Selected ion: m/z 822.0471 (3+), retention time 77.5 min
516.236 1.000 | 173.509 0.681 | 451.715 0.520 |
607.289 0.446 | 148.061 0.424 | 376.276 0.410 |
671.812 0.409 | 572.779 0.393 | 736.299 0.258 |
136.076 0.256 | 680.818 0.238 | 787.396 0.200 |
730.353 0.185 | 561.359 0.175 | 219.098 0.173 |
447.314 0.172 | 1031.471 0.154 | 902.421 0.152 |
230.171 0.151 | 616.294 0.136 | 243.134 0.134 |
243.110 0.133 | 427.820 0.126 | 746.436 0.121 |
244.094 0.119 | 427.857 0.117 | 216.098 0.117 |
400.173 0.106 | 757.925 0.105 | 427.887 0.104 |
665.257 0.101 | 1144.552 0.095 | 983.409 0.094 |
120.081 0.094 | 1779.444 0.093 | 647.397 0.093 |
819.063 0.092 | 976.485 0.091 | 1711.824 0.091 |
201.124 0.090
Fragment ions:
148.061,y1
219.098,y2
787.396,b5
902.421,b6
451.715,b6 2+
1031.471,b7
516.236,b7 2+
1144.552,b8
572.779,b8 2+
616.294,b9 2+
680.818,b10 2+
730.353,b11 2+
607.289,b9-H2O 2+
671.812,b10-H2O 2+
201.124,int(LS)
216.098,int(QS)
243.110,int(NQ)
243.134,int(EL)
244.094,int(EN)
120.081,imm F
230.171,whole tag
Ranked matches:
  [TMT6plex]-HSGFEDELSEVLENQSSQAE (probable)
Molecular formula: C100[13C]4H159N26[15N]O42
Monoisotopic mass: 2463.1240 Da
Intensity explained: 62%
Cleavages seen: 9 of 19
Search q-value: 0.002
Neutral mass: 2463.119 Da
Cleavage: one end was not made by the enzyme
Residues the ladder does not order: H1-E5, L12-Q18

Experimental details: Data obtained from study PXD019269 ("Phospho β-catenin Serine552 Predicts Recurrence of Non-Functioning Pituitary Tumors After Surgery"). Taxon: Homo sapiens. SDS lysis of frozen tumour tissue, pooling per subgroup, trypsin digestion, TMT 4-plex labelling, basic pH RP fractionation into 12 fractions, TiO2 phosphopeptide enrichment; nanoLC-MS/MS on Orbitrap Fusion/Velos, HCD, data-dependent. Experimental condition: material: pituitary tumour tissue; clinical group: non-functioning pituitary tumour; extract: TiO2 phosphopeptide enrichment; tmt channels: non-invasive/non-recurrent (126), invasive (127, 129), recurrent (130); fraction: bRPLC fraction 5. The digestion used trypsin. Fragmentation type: HCD.